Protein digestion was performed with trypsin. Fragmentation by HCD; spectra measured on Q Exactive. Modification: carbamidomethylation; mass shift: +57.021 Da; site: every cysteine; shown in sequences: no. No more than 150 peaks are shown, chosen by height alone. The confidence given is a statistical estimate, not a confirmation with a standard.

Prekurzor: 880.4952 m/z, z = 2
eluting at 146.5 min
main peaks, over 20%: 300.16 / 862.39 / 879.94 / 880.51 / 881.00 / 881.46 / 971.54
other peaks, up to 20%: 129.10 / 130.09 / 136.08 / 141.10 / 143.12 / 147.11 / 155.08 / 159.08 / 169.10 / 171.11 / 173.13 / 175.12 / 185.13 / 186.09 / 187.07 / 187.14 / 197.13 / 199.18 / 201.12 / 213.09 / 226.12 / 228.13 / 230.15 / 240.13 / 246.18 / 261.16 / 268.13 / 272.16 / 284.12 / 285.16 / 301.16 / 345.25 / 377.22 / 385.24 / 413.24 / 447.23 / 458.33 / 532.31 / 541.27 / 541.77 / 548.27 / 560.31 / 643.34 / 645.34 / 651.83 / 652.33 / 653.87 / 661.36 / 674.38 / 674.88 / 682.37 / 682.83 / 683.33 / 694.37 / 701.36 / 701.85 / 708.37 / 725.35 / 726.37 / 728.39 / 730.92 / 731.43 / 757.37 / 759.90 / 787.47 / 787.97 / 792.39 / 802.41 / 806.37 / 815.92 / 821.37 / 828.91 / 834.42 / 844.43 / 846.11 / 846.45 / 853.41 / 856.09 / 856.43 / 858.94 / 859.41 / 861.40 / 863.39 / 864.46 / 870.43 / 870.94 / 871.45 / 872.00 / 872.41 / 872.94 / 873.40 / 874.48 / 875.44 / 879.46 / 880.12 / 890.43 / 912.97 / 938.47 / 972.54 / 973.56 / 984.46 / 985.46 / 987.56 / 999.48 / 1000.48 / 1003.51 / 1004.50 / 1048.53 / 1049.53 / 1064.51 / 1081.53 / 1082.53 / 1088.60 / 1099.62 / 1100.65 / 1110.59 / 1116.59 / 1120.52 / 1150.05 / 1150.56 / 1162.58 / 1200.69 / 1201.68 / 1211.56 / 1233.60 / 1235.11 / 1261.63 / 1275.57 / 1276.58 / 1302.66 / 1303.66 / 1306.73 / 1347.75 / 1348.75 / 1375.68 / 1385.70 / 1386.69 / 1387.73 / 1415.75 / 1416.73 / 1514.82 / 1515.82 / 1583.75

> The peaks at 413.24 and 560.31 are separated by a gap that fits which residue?
The distance between the peaks is 147.07, which fits the residue mass of phenylalanine (F), 147.07.

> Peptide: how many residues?
The peptide has 16 residues.

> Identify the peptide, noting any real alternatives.
* GELIFTKPETGELVVK - 0.99

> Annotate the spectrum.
{"971.54": "y9", "300.16": "b3", "129.10": "y1-H2O", "972.54": "y9 isotope", "1347.75": "y12", "1200.69": "y11", "246.18": "y2", "1348.75": "y12 isotope", "674.38": "y12++", "147.11": "y1", "413.24": "b4", "187.07": "b2", "1099.62": "y10", "1302.66": "b12", "661.36": "b6", "874.48": "y8", "973.56": "y9 2nd isotope", "130.09": "y1-NH3", "1415.75": "b13", "560.31": "b5", "787.47": "y14++", "1514.82": "b14", "731.43": "y13++ isotope", "385.24": "a4", "377.22": "int(FTK)", "301.16": "b3 isotope", "1515.82": "b14 isotope", "532.31": "a5", "730.92": "y13++", "674.88": "y12++ isotope", "1303.66": "b12 isotope", "1116.59": "b10", "458.33": "y4", "643.34": "b6-H2O", "651.83": "b12++", "1088.60": "a10", "345.25": "y3", "708.37": "b13++", "159.08": "a2", "272.16": "a3"}